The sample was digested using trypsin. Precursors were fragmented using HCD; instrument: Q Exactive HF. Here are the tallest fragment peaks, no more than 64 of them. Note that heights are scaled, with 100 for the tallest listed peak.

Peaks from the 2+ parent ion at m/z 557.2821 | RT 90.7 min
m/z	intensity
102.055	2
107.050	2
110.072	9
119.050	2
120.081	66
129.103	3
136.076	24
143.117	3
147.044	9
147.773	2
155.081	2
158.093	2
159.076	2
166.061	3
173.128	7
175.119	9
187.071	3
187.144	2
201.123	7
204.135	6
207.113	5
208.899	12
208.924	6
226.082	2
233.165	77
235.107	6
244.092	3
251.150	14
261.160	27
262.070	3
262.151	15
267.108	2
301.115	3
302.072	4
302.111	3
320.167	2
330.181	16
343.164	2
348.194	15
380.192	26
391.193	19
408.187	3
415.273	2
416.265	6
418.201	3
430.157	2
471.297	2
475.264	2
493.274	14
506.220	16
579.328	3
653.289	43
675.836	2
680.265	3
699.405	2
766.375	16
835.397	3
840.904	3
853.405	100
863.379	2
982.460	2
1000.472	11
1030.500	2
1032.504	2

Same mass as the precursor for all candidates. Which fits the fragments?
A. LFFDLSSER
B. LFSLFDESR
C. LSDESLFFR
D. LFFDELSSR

LFSLFDESR, choice B. Ion matches (b and y): 5 for A, 10 for B, 3 for C and 5 for D.

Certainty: 0.99
Annotated peaks:
- 102.055: imm. E
- 120.081: imm. F
- 158.093: y1-NH3
- 173.128: int(SL-CO)
- 175.119: y1
- 201.123: int(SL)
- 207.113: int(FS-CO)
- 233.165: a2
- 235.107: int(FS)
- 261.160: b2
- 262.151: y2
- 330.181: b3-H2O
- 348.194: b3
- 391.193: y3
- 418.201: y7-H2O^2
- 506.220: y4
- 653.289: y5
- 766.375: y6
- 835.397: y7-H2O
- 853.405: y7
- 982.460: y8-H2O
- 1000.472: y8